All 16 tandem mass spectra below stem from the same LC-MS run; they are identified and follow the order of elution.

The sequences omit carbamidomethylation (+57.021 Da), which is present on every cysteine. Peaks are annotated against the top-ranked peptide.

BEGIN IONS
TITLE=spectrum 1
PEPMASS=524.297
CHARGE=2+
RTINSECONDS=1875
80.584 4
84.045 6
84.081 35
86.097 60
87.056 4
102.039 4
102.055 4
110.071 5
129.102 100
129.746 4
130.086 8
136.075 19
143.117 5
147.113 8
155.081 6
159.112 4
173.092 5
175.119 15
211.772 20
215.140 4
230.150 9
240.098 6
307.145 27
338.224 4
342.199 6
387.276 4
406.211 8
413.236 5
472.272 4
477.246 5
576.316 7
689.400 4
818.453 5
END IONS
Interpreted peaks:
| m/z | ion |
|---|---|
| 84.045 | imm(E-H2O) |
| 84.081 | imm(K-NH3) |
| 86.097 | imm(L/I) |
| 102.055 | imm(E) |
| 129.102 | y1-H2O |
| 130.086 | y1-NH3 |
| 147.113 | y1 |
| 230.150 | b2 |
| 307.145 | y2 |
| 342.199 | internal ELV |
| 406.211 | y3 |
| 413.236 | internal ELVA |
| 472.272 | b4 |
| 477.246 | y4 |
| 576.316 | y5 |
| 689.400 | y6 |
| 818.453 | y7 |
Best match: TKELVAVCK, confident
Modifications: only the fixed ones

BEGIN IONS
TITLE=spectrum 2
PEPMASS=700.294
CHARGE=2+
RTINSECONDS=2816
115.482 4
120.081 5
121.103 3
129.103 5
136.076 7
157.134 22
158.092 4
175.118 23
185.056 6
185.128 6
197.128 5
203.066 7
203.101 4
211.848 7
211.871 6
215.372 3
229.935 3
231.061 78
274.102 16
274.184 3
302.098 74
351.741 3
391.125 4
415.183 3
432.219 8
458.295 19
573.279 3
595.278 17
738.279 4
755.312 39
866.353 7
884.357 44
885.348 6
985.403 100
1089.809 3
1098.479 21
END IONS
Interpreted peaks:
| m/z | ion |
|---|---|
| 136.076 | imm(Y) |
| 157.134 | internal AL-CO |
| 158.092 | y1-NH3 |
| 175.118 | y1 |
| 185.128 | internal AL |
| 203.066 | a2 |
| 231.061 | b2 |
| 274.102 | a3 |
| 302.098 | b3 |
| 391.125 | internal TEC |
| 415.183 | b4 |
| 432.219 | y3 |
| 595.278 | y4 |
| 738.279 | y5-NH3 |
| 755.312 | y5 |
| 866.353 | y6-H2O |
| 884.357 | y6 |
| 985.403 | y7 |
| 1098.479 | y8 |
Best match: DDALTECYEQR, confident
Modifications: only the fixed ones

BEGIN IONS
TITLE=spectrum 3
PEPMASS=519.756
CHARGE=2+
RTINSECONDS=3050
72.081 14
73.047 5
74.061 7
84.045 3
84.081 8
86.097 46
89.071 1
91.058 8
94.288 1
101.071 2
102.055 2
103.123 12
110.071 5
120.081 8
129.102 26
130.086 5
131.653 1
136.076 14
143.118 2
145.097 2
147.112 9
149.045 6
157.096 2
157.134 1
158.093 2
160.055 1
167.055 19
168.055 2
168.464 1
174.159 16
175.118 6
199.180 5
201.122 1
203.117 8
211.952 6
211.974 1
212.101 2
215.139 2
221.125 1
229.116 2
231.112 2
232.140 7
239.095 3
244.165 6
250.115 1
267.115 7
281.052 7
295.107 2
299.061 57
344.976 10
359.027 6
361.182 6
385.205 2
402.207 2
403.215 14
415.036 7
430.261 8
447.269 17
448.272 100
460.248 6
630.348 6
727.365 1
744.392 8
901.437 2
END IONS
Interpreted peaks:
| m/z | ion |
|---|---|
| 72.081 | imm(V) |
| 84.045 | imm(E-H2O) |
| 86.097 | imm(L/I) |
| 102.055 | imm(E) |
| 120.081 | imm(F) |
| 158.093 | y1-NH3 |
| 175.118 | y1 |
| 231.112 | b2-CH4SO |
| 232.140 | y2 |
| 267.115 | a2 |
| 295.107 | b2 |
| 361.182 | y3 |
| 460.248 | y4 |
| 630.348 | y6 |
| 727.365 | y7-NH3 |
| 744.392 | y7 |
Best match: M[Oxidation]FNGLVEGR, confident
Modifications: oxidation on M1

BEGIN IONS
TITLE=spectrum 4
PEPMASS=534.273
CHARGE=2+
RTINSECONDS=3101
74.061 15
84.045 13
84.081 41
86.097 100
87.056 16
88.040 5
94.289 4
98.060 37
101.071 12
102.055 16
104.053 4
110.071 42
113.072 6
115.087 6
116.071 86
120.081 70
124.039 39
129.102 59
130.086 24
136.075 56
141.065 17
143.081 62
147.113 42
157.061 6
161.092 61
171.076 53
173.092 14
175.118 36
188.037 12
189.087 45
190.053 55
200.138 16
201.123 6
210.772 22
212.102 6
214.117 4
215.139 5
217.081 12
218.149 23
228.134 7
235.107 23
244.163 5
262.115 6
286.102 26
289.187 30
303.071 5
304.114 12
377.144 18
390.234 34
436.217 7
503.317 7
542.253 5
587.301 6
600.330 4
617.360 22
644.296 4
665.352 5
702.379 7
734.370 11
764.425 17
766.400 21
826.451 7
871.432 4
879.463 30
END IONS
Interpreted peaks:
| m/z | ion |
|---|---|
| 74.061 | imm(T) |
| 84.081 | imm(K-NH3) |
| 86.097 | imm(L/I) |
| 87.056 | imm(N) |
| 88.040 | imm(D) |
| 115.087 | internal AA-CO |
| 120.081 | imm(F) |
| 129.102 | y1-H2O |
| 130.086 | y1-NH3 |
| 143.081 | internal AA |
| 147.113 | y1 |
| 161.092 | a2 |
| 171.076 | b2-H2O |
| 173.092 | internal TA |
| 189.087 | b2 |
| 200.138 | y2-H2O |
| 201.123 | y2-NH3 |
| 215.139 | internal LT |
| 217.081 | internal TD |
| 218.149 | y2 |
| 228.134 | internal NL |
| 286.102 | b3-H2O |
| 289.187 | y3 |
| 304.114 | b3 |
| 377.144 | internal DFN |
| 390.234 | y4 |
| 503.317 | y5 |
| 600.330 | y6-NH3 |
| 617.360 | y6 |
| 764.425 | y7 |
| 879.463 | y8 |
Best match: STDFNLTAAK, confident
Modifications: none

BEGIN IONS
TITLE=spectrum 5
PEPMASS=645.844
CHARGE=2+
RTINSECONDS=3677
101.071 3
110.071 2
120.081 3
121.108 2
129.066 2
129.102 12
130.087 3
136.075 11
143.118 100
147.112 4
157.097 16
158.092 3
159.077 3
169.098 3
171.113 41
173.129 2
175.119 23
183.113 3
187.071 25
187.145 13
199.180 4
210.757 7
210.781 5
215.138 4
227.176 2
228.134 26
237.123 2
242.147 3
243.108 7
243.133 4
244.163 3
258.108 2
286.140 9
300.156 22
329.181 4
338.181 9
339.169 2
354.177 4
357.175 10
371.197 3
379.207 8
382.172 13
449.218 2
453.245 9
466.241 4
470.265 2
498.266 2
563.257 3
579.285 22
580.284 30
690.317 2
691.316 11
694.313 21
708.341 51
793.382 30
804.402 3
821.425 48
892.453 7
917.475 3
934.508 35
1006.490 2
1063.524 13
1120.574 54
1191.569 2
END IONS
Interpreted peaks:
| m/z | ion |
|---|---|
| 101.071 | imm(Q) |
| 129.102 | internal VG-CO |
| 136.075 | imm(Y) |
| 143.118 | a2 |
| 157.097 | internal VG |
| 158.092 | y1-NH3 |
| 159.077 | internal GE-CO |
| 171.113 | b2 |
| 175.119 | y1 |
| 187.071 | internal GE |
| 199.180 | internal LL-CO |
| 215.138 | internal EL-CO |
| 227.176 | internal LL |
| 228.134 | b3 |
| 243.108 | internal QN |
| 243.133 | internal EL |
| 286.140 | internal VGE |
| 300.156 | internal GEL |
| 329.181 | a4 |
| 338.181 | y2 |
| 339.169 | b4-H2O |
| 357.175 | b4 |
| 449.218 | y3-NH3 |
| 466.241 | y3 |
| 470.265 | b5 |
| 563.257 | y4-NH3 |
| 580.284 | y4 |
| 691.316 | y5-NH3 |
| 708.341 | y5 |
| 804.402 | y6-NH3 |
| 821.425 | y6 |
| 917.475 | y7-NH3 |
| 934.508 | y7 |
| 1120.574 | y9 |
Best match: AVGELLQNQYR, confident
Modifications: none

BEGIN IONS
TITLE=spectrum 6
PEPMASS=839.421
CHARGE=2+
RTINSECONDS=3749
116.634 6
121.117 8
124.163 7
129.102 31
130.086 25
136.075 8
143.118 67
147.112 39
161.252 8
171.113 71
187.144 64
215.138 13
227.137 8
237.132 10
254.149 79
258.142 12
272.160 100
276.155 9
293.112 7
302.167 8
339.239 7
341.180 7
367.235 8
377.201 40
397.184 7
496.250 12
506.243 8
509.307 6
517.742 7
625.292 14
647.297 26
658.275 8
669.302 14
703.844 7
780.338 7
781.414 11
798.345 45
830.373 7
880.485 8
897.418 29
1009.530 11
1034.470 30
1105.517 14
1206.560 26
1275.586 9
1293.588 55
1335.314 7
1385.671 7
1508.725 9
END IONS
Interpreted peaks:
| m/z | ion |
|---|---|
| 129.102 | y1-H2O |
| 130.086 | y1-NH3 |
| 136.075 | imm(Y) |
| 143.118 | a2 |
| 147.112 | y1 |
| 171.113 | b2 |
| 187.144 | internal IT-CO |
| 215.138 | internal IT |
| 237.132 | internal HV |
| 254.149 | b3-H2O |
| 258.142 | y2-H2O |
| 272.160 | b3 |
| 276.155 | y2 |
| 293.112 | internal EY |
| 302.167 | internal TIS |
| 367.235 | b4-H2O |
| 377.201 | y3 |
| 397.184 | internal STAH |
| 506.243 | y4 |
| 517.742 | y8(2+) |
| 647.297 | y11(2+) |
| 669.302 | y5 |
| 703.844 | y12(2+) |
| 780.338 | y6-H2O |
| 781.414 | b8 |
| 798.345 | y6 |
| 880.485 | b9 |
| 897.418 | y7 |
| 1009.530 | b10 |
| 1034.470 | y8 |
| 1105.517 | y9 |
| 1206.560 | y10 |
| 1275.586 | y11-H2O |
| 1293.588 | y11 |
Best match: GITISTAHVEYETEK, confident
Modifications: none

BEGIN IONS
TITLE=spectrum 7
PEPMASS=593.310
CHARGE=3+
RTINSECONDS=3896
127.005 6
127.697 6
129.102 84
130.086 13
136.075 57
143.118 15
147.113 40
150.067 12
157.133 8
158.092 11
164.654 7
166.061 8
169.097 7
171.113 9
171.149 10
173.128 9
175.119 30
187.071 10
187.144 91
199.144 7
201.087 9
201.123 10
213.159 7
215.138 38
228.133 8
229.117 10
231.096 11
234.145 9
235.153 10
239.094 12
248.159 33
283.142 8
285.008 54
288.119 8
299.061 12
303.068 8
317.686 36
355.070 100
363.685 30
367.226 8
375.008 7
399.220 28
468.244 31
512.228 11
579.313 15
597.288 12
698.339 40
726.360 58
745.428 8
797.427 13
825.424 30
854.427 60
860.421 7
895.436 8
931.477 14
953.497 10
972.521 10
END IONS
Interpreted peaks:
| m/z | ion |
|---|---|
| 129.102 | y1-H2O |
| 130.086 | y1-NH3 |
| 136.075 | imm(Y) |
| 147.113 | y1 |
| 171.149 | internal VV-CO |
| 173.128 | internal VT-CO |
| 187.071 | internal EG |
| 187.144 | a2 |
| 199.144 | internal VV |
| 201.123 | internal VT |
| 215.138 | b2 |
| 231.096 | internal TE |
| 248.159 | y2 |
| 288.119 | internal TEG |
| 363.685 | b6(2+) |
| 468.244 | y4 |
| 512.228 | internal IHNM[Oxidation] |
| 579.313 | b5 |
| 597.288 | y5 |
| 698.339 | y6 |
| 726.360 | b6 |
| 825.424 | b7 |
| 854.427 | y8 |
| 953.497 | y9 |
Best match: TLIHNM[Oxidation]VVGVTEGYTK, confident
Modifications: oxidation on M6

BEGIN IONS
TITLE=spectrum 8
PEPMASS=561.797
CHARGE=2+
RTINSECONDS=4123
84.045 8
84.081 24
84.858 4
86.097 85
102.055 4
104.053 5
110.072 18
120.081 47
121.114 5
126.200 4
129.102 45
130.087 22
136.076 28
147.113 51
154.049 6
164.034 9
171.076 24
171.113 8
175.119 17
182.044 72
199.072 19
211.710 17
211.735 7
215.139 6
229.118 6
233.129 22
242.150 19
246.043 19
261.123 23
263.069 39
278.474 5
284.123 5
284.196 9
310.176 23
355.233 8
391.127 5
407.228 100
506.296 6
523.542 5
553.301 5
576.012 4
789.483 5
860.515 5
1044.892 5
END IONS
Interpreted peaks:
| m/z | ion |
|---|---|
| 84.081 | imm(K-NH3) |
| 86.097 | imm(L/I) |
| 104.053 | imm(M) |
| 129.102 | y1-H2O |
| 130.087 | y1-NH3 |
| 136.076 | imm(Y) |
| 147.113 | y1 |
| 171.113 | internal GL |
| 199.072 | b2-CH4SO |
| 233.129 | internal PY-CO |
| 242.150 | internal AGL |
| 261.123 | internal PY |
| 263.069 | b2 |
| 284.196 | internal GLL |
| 310.176 | y2 |
| 355.233 | internal AGLL |
| 391.127 | b4 |
| 407.228 | y3 |
| 506.296 | y4 |
| 789.483 | y7 |
| 860.515 | y8 |
Best match: DM[Oxidation]AGLLVPYK, confident
Modifications: oxidation on M2

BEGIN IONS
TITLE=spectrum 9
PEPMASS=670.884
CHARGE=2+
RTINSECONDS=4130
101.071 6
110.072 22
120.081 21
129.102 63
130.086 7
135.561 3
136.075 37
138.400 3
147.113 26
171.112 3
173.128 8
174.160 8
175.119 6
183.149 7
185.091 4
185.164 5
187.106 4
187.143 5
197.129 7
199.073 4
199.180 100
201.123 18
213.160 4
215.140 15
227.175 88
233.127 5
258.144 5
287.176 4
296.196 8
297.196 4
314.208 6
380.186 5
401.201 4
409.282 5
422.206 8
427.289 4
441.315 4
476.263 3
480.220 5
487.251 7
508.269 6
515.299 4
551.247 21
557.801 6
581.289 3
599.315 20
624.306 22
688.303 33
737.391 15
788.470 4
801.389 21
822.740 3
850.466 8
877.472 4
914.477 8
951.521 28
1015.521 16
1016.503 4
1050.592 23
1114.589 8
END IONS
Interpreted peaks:
| m/z | ion |
|---|---|
| 101.071 | imm(Q) |
| 110.072 | imm(H) |
| 129.102 | y1-H2O |
| 130.086 | y1-NH3 |
| 147.113 | y1 |
| 173.128 | internal VT-CO |
| 185.164 | internal LV-CO |
| 187.143 | internal TL-CO |
| 197.129 | internal TL-H2O |
| 199.180 | a2 |
| 201.123 | internal VT |
| 213.160 | internal LV |
| 215.140 | internal TL |
| 227.175 | b2 |
| 258.144 | y2-NH3 |
| 296.196 | internal LVT-H2O |
| 314.208 | internal LVT |
| 401.201 | y6(2+) |
| 409.282 | b4-H2O |
| 422.206 | y3 |
| 427.289 | b4 |
| 476.263 | y8-CH4SO(2+) |
| 487.251 | y4-CH4SO |
| 508.269 | y8(2+) |
| 551.247 | y4 |
| 557.801 | y9(2+) |
| 624.306 | y5-CH4SO |
| 688.303 | y5 |
| 737.391 | y6-CH4SO |
| 801.389 | y6 |
| 914.477 | y7 |
| 951.521 | y8-CH4SO |
| 1015.521 | y8 |
| 1050.592 | y9-CH4SO |
| 1114.589 | y9 |
Best match: ILVTLLHEM[Oxidation]QK, confident
Modifications: oxidation on M9

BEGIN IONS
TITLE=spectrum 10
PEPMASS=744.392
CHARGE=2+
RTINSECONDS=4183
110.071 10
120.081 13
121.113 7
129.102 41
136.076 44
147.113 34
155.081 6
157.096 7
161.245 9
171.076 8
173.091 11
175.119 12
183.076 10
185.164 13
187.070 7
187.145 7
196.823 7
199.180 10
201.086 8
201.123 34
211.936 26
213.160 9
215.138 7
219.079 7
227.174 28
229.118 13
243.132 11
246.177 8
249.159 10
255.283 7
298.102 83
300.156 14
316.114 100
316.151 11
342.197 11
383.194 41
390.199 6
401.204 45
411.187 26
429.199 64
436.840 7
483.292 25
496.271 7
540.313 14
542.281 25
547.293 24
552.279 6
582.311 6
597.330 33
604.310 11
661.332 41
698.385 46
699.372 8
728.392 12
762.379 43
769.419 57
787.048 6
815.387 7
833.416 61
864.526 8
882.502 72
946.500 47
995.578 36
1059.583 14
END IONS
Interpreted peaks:
| m/z | ion |
|---|---|
| 129.102 | y1-H2O |
| 147.113 | y1 |
| 155.081 | internal GP |
| 173.091 | a2 |
| 183.076 | b2-H2O |
| 187.070 | internal AD |
| 199.180 | internal II-CO |
| 201.086 | b2 |
| 201.123 | internal DI-CO |
| 227.174 | internal II |
| 229.118 | internal DI |
| 246.177 | y2 |
| 298.102 | b3-H2O |
| 300.156 | internal ADI |
| 316.114 | b3 |
| 401.204 | a4 |
| 411.187 | b4-H2O |
| 429.199 | b4 |
| 483.292 | y5-CH4SO |
| 540.313 | y6-CH4SO |
| 542.281 | b5 |
| 547.293 | y5 |
| 597.330 | y7-CH4SO |
| 604.310 | y6 |
| 661.332 | y7 |
| 698.385 | y8-CH4SO |
| 762.379 | y8 |
| 769.419 | y9-CH4SO |
| 833.416 | y9 |
| 882.502 | y10-CH4SO |
| 946.500 | y10 |
| 1059.583 | y11 |
Best match: EADIILATGGPGM[Oxidation]VK, confident
Modifications: oxidation on M13

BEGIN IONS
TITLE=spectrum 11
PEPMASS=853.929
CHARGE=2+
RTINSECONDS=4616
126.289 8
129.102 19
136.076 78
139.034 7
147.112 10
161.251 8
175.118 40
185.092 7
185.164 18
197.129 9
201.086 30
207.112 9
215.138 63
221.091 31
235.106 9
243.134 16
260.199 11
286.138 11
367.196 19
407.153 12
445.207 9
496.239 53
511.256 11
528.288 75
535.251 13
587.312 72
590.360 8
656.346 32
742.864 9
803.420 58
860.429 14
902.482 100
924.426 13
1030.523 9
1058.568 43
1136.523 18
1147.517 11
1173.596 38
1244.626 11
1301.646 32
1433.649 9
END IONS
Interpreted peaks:
| m/z | ion |
|---|---|
| 136.076 | imm(Y) |
| 175.118 | y1 |
| 215.138 | a2 |
| 221.091 | internal YG |
| 243.134 | b2 |
| 407.153 | internal YGAD |
| 445.207 | b4-H2O |
| 511.256 | y5-NH3 |
| 528.288 | y5 |
| 656.346 | y6 |
| 803.420 | y7 |
| 902.482 | y8 |
| 1058.568 | y10 |
| 1173.596 | y11 |
| 1244.626 | y12 |
| 1301.646 | y13 |
Best match: EIYGADGVVFQPAANR, confident
Modifications: none

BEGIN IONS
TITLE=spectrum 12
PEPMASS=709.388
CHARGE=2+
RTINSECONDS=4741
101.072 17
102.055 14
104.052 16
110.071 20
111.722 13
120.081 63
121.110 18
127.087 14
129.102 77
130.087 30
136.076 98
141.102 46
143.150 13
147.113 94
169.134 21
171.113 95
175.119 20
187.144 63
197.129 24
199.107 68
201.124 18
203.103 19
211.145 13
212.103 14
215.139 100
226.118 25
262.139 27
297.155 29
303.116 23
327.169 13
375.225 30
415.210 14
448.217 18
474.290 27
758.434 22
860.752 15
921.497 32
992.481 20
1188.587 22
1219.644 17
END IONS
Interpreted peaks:
| m/z | ion |
|---|---|
| 129.102 | y1-H2O |
| 130.087 | y1-NH3 |
| 136.076 | imm(Y) |
| 147.113 | y1 |
| 171.113 | a2 |
| 199.107 | b2 |
| 226.118 | internal PAG |
| 262.139 | y2 |
| 297.155 | internal PAGA |
| 327.169 | b4 |
| 375.225 | y3 |
| 448.217 | internal AVYN |
| 474.290 | y4 |
| 758.434 | y7 |
| 921.497 | y8 |
| 1219.644 | y12 |
Best match: TPAGAVYNAVVLDK, confident
Modifications: none

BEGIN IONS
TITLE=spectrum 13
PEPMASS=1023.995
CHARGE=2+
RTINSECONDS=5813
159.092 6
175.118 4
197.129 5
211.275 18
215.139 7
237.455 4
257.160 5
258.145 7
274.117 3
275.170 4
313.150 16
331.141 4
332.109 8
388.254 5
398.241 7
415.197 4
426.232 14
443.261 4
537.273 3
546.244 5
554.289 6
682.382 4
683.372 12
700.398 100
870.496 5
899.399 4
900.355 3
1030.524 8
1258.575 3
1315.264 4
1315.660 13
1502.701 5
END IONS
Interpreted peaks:
| m/z | ion |
|---|---|
| 159.092 | imm(W) |
| 197.129 | b2-H2O |
| 215.139 | b2 |
| 257.160 | y2-H2O |
| 258.145 | y2-NH3 |
| 275.170 | y2 |
| 313.150 | internal PTN |
| 331.141 | internal ICG |
| 332.109 | internal TDD |
| 388.254 | y3 |
| 426.232 | internal IPTN |
| 546.244 | b5 |
| 554.289 | internal PTNLQ |
| 682.382 | y6-H2O |
| 683.372 | y6-NH3 |
| 700.398 | y6 |
| 870.496 | y8 |
| 1030.524 | y9 |
| 1315.660 | y12 |
Best match: LTTDDWGDICGIPTNLQK, probable
Modifications: only the fixed ones

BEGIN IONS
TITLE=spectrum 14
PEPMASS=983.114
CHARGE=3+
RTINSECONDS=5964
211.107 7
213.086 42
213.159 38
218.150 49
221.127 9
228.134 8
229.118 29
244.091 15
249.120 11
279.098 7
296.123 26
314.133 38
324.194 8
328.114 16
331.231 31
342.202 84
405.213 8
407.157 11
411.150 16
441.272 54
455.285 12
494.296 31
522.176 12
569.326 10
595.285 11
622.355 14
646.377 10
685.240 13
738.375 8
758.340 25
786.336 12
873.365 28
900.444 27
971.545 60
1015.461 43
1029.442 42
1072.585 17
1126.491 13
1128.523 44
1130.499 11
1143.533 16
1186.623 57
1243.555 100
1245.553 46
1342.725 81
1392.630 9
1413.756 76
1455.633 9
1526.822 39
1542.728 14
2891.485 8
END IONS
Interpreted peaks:
| m/z | ion |
|---|---|
| 211.107 | b2-NH3 |
| 218.150 | y2 |
| 228.134 | b2 |
| 296.123 | internal PDT-H2O |
| 314.133 | internal PDT |
| 328.114 | internal DPD |
| 331.231 | y3 |
| 405.213 | internal QYI |
| 407.157 | internal QDY |
| 494.296 | y4 |
| 622.355 | y5 |
| 758.340 | a6 |
| 786.336 | b6 |
| 873.365 | b7 |
| 900.444 | y7 |
| 1015.461 | y8 |
| 1126.491 | y9-NH3 |
| 1128.523 | b10 |
| 1143.533 | y9 |
| 1243.555 | b11 |
| 1455.633 | b13 |
Best match: LNEEYHSGVVDPDTFTQDYDQYIAK, confident
Modifications: none
Probable second peptide in the scan: LVEVIAGVNTPVETVDAIK/2 at m/z 984.06, with b2 213.159, b3 342.202, b4 441.272, y6 646.377, y10 1072.585, y11 1186.623, y13 1342.725, y14 1413.756

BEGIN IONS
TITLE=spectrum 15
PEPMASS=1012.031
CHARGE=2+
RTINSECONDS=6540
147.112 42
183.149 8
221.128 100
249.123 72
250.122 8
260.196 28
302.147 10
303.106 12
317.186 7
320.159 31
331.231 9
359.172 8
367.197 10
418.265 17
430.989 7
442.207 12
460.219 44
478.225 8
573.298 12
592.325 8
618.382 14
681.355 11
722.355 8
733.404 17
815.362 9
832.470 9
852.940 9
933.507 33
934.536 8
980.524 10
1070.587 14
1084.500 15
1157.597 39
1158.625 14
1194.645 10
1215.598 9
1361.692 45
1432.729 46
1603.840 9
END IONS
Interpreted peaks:
| m/z | ion |
|---|---|
| 147.112 | y1 |
| 221.128 | a2 |
| 249.123 | b2 |
| 260.196 | y2 |
| 302.147 | b3-H2O |
| 320.159 | b3 |
| 331.231 | y3 |
| 418.265 | y4 |
| 460.219 | b5-H2O |
| 478.225 | b5 |
| 573.298 | b6-H2O |
| 618.382 | y6 |
| 681.355 | y13(2+) |
| 733.404 | y7 |
| 832.470 | y8 |
| 933.507 | y9 |
| 1070.587 | y10 |
| 1157.597 | y11 |
| 1361.692 | y13 |
| 1432.729 | y14 |
Best match: TFATGIAGFSHTVDSLSAIK, confident
Modifications: none

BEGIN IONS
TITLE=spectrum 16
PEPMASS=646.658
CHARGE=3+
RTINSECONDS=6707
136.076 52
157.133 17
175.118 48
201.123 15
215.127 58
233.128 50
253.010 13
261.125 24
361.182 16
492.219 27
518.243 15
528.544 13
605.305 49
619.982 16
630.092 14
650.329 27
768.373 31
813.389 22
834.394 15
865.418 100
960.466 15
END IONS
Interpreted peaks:
| m/z | ion |
|---|---|
| 136.076 | imm(Y) |
| 175.118 | y1 |
| 233.128 | internal PY-CO |
| 261.125 | internal PY |
| 361.182 | y3 |
| 492.219 | y4 |
| 605.305 | y5 |
| 650.329 | b6 |
| 768.373 | y6 |
| 813.389 | b7 |
| 865.418 | y7 |
| 960.466 | b8 |
Best match: LGENHVYFLPYLMGER, confident
Modifications: none

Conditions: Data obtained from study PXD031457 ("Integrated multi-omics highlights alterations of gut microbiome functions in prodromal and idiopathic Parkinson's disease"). The sample: organism: human gut metagenome; material: feces. For digestion, trypsin was used. For these measurements the instrument was Q Exactive HF.